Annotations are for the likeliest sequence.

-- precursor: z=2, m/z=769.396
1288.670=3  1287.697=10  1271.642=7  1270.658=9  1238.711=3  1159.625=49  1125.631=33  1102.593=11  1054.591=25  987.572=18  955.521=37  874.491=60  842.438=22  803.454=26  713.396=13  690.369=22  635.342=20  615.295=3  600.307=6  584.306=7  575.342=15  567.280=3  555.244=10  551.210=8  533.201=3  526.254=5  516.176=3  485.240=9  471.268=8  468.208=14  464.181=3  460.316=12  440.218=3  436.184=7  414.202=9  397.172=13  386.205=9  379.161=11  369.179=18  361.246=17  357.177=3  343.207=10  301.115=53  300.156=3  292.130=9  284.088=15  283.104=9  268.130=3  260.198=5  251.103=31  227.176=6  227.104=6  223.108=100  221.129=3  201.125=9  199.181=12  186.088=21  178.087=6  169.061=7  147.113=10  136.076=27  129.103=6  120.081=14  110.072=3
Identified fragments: y1 +K (147.113), y2 +I (260.198), y3 +T (361.246), y4 +V (460.316), y5 +D (575.342), y6 +D (690.369), y7 +I (803.454), y8 +A (874.491), y9 +I (987.572), y10 +D (1102.593), y11 +G (1159.625), b2 +SY (251.103), b3 +Q (379.161), b4 +G (436.184), b5 +D (551.210), y1-H2O (129.103), y12-NH3 (1270.658), y12-H2O^2 (635.342), b5-H2O (533.201), a2 (223.108), QG internal (186.088), VT internal (201.125), YQ internal (292.130), DIA internal (300.156), QGD internal (301.115), GDIA internal (357.177), QGDI internal (414.202), YQGD internal (464.181), immonium Y (136.076)
Suggested sequence: SYQGDIAIDDVTIK - 99%
Formula: C67H108N16O25
Theoretical neutral mass: 1536.7672 Da
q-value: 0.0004
Observed mass: 1536.777 Da
Residues the ladder does not order: S1-Y2

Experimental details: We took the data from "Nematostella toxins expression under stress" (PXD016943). Organism of origin: Nematostella vectensis. Conditions of this sample: material: whole polyps (3 females pooled); strain: North Carolina population; treatment: control (20 °C, normal conditions). Digestion: trypsin. Mass spectrometer Q Exactive, fragmentation HCD.